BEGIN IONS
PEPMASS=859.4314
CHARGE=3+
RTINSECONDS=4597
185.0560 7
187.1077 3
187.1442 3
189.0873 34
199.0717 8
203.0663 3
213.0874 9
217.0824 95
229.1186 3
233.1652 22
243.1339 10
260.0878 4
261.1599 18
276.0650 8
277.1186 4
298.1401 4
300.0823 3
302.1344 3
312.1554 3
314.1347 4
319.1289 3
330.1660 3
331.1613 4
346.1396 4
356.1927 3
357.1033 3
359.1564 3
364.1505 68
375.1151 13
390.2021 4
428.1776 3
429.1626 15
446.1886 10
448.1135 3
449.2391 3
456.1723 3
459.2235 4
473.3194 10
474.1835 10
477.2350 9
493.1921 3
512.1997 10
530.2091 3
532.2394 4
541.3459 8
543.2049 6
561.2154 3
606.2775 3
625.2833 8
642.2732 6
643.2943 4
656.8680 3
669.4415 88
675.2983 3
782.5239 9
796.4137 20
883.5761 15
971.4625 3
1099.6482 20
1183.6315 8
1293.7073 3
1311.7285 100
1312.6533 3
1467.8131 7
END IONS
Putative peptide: SEFLESVDSDGVPDTDTIPVGLRK
Estimated probability: 90%
Mods: none
Chemical formula: C111H178N28O42
Explained intensity: 81%
Cleavages seen: 11 of 23
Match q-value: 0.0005
Cleavage: one end was not made by the enzyme
Order taken from the database: S1-E2, S6-D10, G11-V12, P13-D14, T15-D16, P19-V20, G21-K24
Peak annotations: [(1311.7285, "y12"), (217.0824, "b2"), (669.4415, "y6"), (364.1505, "b3"), (189.0873, "a2"), (233.1652, "FL-CO internal"), (1099.6482, "y10"), (261.1599, "FL internal"), (883.5761, "y8"), (429.1626, "PDTD internal"), (375.1151, "DSDG internal"), (243.1339, "LE internal"), (473.3194, "y4"), (477.2350, "b4"), (213.0874, "PD internal"), (782.5239, "y7"), (199.0717, "b2-H2O"), (1467.8131, "y14"), (185.0560, "DS-H2O internal"), (346.1396, "b3-H2O"), (643.2943, "PDTDTI internal"), (314.1347, "PDT internal"), (459.2235, "b4-H2O"), (390.2021, "EFL internal"), (260.0878, "SDG internal"), (277.1186, "EF internal"), (330.1660, "LES internal"), (1293.7073, "y12-H2O"), (449.2391, "a4"), (187.1077, "SV internal"), (530.2091, "PDTDT internal"), (359.1564, "SDGV internal"), (302.1344, "SVD internal"), (675.2983, "b6-H2O"), (203.0663, "DS internal"), (606.2775, "b5"), (312.1554, "VPD internal")]

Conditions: Protease: trypsin. Instrument = Q Exactive.